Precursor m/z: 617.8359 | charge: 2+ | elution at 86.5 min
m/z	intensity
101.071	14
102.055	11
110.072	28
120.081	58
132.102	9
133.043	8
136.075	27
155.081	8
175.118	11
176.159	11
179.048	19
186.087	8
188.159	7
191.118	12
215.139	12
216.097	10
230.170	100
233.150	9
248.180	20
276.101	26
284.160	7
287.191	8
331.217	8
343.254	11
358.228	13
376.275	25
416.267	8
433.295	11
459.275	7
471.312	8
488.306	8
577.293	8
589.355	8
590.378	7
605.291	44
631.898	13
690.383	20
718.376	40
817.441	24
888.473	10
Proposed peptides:
- [TMT6plex]-TC[Carbamidomethyl]NLVANTL, secure
Formula: C49[13C]4H92N13[15N]O17S
Calculated mass: 1233.6590 Da
Precursor mass error: -1.4 ppm
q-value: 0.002
Protein's organism: Equus caballus
Measured neutral mass: 1233.657 Da
Residues the ladder does not order: C2-N3
Labelled peaks: 132.102 y1; 133.043 C(cam) immonium; 215.139 y2-H2O; 230.170 whole tag; 233.150 y2; 331.217 b1; 577.293 a3; 605.291 b3; 690.383 a4; 718.376 b4; 817.441 b5; 888.473 b6

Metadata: Origin (species): Equus caballus. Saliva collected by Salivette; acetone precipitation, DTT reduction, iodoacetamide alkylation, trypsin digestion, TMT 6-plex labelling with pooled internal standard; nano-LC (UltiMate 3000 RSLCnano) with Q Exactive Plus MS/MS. Sample conditions: material: saliva; mixed conditions: acute abdominal disease and healthy horses with pooled internal standard. The digest was prepared with trypsin. MS/MS acquired on Q Exactive Plus.